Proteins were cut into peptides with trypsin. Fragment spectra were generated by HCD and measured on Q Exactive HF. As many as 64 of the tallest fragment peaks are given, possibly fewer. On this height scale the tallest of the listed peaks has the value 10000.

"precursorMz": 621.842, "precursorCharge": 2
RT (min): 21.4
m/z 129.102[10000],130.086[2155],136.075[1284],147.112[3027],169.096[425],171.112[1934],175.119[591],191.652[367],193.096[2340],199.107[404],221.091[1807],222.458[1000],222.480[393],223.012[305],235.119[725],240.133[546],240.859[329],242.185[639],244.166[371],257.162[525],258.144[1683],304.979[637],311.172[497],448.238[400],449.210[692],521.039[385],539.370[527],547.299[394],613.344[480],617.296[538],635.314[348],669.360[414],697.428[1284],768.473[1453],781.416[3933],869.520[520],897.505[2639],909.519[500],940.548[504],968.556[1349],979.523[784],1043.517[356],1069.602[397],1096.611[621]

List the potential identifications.
GYIKPHVDSVK
How sure: confident
Other candidates: none found

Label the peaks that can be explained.
129.102 is y1-H2O | 130.086 is y1-NH3 | 136.075 is imm(Y) | 147.112 is y1 | 193.096 is a2 | 221.091 is b2 | 448.238 is y4 | 449.210 is int(PHVD) | 635.314 is int(PHVDSV) | 781.416 is y7
Likely interfering peptide: RIVAVTGAEAQK (2+), giving 697.428 is b7 | 768.473 is b8 | 897.505 is b9 | 1096.611 is b11